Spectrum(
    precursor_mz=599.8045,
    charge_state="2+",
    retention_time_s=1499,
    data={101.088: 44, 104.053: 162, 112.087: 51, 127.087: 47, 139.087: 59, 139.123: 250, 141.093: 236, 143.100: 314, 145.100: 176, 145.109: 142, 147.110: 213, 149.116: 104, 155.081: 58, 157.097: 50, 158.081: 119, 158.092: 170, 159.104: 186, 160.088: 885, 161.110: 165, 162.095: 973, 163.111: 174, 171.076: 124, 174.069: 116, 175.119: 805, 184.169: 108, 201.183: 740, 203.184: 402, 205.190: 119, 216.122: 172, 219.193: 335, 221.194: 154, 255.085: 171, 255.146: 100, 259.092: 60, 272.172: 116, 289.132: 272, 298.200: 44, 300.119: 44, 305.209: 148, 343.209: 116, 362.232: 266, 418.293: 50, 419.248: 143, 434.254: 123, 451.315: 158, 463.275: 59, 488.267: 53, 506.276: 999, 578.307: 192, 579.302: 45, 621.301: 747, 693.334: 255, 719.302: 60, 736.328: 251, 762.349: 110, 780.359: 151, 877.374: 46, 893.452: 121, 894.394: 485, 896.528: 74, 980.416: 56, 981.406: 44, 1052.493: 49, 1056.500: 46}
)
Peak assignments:
104.053  immonium M
112.087  immonium R-NH3
158.092  y1-NH3
175.119  y1
289.132  y2-NH3
305.209  intact tag
362.232  b1
419.248  y3
463.275  b2
488.267  y4-H2O
506.276  y4
578.307  b3
621.301  y5
693.334  b4
719.302  y6-NH3
736.328  y6
762.349  b5-H2O
780.359  b5
893.452  b6
Candidate: (itraq8)-GTN(deam)DSLMR
P(correct): 99%
Other possibilities: none
Formula: C41[13C]7H83N14[15N]O18S
Calculated monoisotopic mass: 1197.5966 Da
Precursor mass error: -1.8 ppm
Backbone bonds with an ion: 7 of 7
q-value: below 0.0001

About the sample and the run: Organism(s): Homo sapiens. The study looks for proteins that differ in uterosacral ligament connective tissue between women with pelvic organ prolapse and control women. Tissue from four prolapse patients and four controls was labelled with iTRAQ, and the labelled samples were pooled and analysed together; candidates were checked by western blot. Sample details: material: uterosacral ligament connective tissue. Cleavage enzyme: trypsin. For these measurements the instrument was Q Exactive.